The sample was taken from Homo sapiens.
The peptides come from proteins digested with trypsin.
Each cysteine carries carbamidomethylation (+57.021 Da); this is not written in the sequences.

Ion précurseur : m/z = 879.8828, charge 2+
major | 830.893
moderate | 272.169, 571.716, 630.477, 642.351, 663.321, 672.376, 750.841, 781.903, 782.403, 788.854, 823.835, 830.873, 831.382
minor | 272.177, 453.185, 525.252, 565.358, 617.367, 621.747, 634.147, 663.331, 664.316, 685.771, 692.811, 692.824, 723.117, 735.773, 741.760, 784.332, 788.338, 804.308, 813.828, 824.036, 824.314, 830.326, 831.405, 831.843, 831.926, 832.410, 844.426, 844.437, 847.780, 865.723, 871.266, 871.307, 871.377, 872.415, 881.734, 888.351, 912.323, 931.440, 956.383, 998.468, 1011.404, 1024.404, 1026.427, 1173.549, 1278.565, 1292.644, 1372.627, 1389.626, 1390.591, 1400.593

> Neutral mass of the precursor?
1757.751 Da, found by subtracting 1.00728 from the m/z and multiplying the difference by 2.

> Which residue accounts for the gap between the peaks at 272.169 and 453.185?
A residue mass of 181.014, that of threonine (T) with phosphorylation, matches the observed gap of 181.016.

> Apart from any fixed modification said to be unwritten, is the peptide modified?
Yes, this peptide carries phosphorylation on S9 and phosphorylation on T12.

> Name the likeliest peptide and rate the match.
IYLESEHGS[Phospho]PLT[Phospho]PR
Posterior probability: 0.99

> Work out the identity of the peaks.
y2+ (272.169); y3+ (453.185); y5+ (663.321); y12-H3PO4++ (692.811); y6+ (830.326); p-H3PO4++ (830.893); a7+ (844.426); p-NH3++ (871.377); b7+ (872.415); b9-H3PO4+ (998.468); y8+ (1024.404); b12-H3PO4+ (1389.626)

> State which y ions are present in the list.
y2, y3, y5, y6 and y8.

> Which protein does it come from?
BCL11 transcription factor A (BCL11A, Q9H165), residues 197 to 210.

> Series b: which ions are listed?
b7.